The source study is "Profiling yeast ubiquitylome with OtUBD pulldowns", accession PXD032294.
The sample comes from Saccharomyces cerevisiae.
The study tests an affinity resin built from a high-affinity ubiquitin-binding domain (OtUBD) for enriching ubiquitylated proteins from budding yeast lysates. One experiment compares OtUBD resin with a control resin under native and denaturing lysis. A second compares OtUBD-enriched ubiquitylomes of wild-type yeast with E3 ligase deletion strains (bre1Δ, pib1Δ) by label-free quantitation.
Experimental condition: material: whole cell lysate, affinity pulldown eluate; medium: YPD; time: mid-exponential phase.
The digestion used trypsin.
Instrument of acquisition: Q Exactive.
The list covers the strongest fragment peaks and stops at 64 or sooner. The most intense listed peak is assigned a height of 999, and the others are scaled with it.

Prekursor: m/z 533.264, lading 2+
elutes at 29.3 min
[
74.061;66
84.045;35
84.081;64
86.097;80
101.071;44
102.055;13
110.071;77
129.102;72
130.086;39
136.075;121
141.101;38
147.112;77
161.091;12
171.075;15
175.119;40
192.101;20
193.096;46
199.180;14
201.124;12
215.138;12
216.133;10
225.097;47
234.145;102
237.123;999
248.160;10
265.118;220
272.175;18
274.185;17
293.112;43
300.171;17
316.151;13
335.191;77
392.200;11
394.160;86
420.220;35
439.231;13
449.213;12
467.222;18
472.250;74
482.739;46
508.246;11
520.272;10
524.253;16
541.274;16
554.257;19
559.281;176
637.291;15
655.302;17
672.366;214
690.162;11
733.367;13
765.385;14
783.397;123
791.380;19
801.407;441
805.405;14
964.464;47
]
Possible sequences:
- TYEISHSTK (confident, 99%)
Calculated mass: 1064.5138 Da; Source protein: Ribosome biogenesis protein BRX1 (BRX1, Q08235); Location: 190-198; Organism: Saccharomyces cerevisiae; Order taken from the database: none
Marked peaks:
147.112  y1
248.160  y2
335.191  y3
472.250  y4
559.281  y5
672.366  y6
801.407  y7
964.464  y8
482.739  y8^2
265.118  b2
394.160  b3
129.102  y1-H2O
130.086  y1-NH3
541.274  y5-H2O
783.397  y7-H2O
392.200  y7-H2O^2
74.061  a1
237.123  a2
524.253  precursor-H2O^2
201.124  int. IS
225.097  int. SH
293.112  int. YE
467.222  int. EISH
84.045  E-H2O immonium
84.081  K-NH3 immonium
86.097  L/I immonium
102.055  E immonium
110.071  H immonium
136.075  Y immonium